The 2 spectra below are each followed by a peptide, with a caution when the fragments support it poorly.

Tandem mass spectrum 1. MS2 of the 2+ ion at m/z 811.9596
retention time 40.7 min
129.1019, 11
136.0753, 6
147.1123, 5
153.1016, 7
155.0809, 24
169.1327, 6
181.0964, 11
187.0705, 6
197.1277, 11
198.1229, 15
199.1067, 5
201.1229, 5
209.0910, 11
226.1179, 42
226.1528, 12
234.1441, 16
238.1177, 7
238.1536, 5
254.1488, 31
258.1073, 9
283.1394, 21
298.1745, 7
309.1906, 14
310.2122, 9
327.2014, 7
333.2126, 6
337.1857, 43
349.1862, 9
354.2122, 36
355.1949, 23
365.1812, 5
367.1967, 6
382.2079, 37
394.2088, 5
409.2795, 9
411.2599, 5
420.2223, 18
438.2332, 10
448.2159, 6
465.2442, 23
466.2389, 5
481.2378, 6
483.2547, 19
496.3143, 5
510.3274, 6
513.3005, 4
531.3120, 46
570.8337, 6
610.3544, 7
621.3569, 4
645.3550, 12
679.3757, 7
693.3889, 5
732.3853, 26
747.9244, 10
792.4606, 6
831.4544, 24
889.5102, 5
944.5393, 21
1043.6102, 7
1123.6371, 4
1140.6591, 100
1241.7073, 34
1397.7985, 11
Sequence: (+57.02)-APGVTPVIVSNPTVSK
ID confidence: moderate
Runners-up: none close
Interpreted peaks:
y11 1140.66
y5 531.31
b2 226.12
b4 382.21
a4 354.21
y12 1241.71
internal PGV 254.15
y7 732.39
y8 831.45
internal PG 155.08
internal PGVT 355.19
b5-H2O 465.24
b3 283.14
y9 944.54
b5 483.25
y2 234.14
a2 198.12
y6 645.36
y1-H2O 129.10
internal PV 197.13
y14 1397.80
internal TP-H2O 181.10
y15^2 747.92
internal PVIV 409.28
internal PVI 310.21
b7 679.38
internal PVIVSN 610.35
internal VTP 298.17
y10 1043.61
y3 333.21
b8 792.46
y11^2 570.83
internal PV-CO 169.13
y1 147.11
internal TPVI 411.26
internal PVIVS 496.31
internal VT 201.12
internal TP 199.11
y11-NH3 1123.64
y12^2 621.36
y5-H2O 513.30

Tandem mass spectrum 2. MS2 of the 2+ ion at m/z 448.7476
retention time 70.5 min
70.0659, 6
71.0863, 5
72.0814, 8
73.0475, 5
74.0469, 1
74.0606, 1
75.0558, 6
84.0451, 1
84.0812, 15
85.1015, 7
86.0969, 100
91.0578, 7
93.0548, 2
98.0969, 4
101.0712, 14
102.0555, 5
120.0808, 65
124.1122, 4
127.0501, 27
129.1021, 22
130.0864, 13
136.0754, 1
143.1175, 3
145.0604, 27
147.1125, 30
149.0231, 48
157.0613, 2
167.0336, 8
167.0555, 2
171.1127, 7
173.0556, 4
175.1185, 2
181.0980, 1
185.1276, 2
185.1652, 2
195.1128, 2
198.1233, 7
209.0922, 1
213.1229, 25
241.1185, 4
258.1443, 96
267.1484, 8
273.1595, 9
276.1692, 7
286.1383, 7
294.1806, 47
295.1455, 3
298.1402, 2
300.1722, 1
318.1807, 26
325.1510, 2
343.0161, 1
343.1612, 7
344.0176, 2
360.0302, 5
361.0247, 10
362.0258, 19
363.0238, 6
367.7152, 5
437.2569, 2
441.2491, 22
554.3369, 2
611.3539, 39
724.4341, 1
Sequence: (+57.02)-DLGLFFK
ID confidence: low
Runners-up: D(+57.02)LGLFFK, very low
Interpreted peaks (first sequence):
L/I immonium 86.10
a2 258.14
F immonium 120.08
y2 294.18
y5 611.35
y1 147.11
a1 145.06
internal GLF 318.18
y1-H2O 129.10
y3 441.25
K-NH3 immonium 84.08
y1-NH3 130.09
internal FF-CO 267.15
y2-H2O 276.17
b2 286.14
internal LG 171.11
b3 343.16
b1 173.06
internal FF 295.15
internal LG-CO 143.12
b3-H2O 325.15
y4 554.34
y6 724.43

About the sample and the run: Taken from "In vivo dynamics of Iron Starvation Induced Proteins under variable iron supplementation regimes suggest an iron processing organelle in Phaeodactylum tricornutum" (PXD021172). Species: Phaeodactylum tricornutum. Experimental condition: material: cells. Proteolytic enzyme: trypsin. Acquisition instrument: Q Exactive Plus.